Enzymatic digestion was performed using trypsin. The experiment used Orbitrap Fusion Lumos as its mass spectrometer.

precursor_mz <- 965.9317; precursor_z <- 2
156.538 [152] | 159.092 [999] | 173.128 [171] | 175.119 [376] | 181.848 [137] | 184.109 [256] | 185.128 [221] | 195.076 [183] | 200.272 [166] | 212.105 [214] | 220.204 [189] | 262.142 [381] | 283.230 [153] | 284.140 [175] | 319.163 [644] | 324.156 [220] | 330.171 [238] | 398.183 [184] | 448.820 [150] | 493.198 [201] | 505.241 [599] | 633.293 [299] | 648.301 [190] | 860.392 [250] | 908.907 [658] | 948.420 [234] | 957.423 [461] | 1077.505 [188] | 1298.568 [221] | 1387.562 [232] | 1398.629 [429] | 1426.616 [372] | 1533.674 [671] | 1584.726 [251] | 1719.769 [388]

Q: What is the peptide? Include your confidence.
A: NPWGNEREWEGAWGDK
Confidence: 99%
Other possibilities: none

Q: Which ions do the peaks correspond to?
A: imm(W) (159.092), a2+ (184.109), b2-NH3+ (195.076), b2+ (212.105), y2+ (262.142), int(PW) (284.140), y3+ (319.163), b3+ (398.183), y4+ (505.241), y6+ (633.293), y14++ (860.392), y15++ (908.907), y8+ (948.420), p-NH3++ (957.423), b10+ (1298.568), a12+ (1398.629), b12+ (1426.616), y13+ (1533.674), y14+ (1719.769)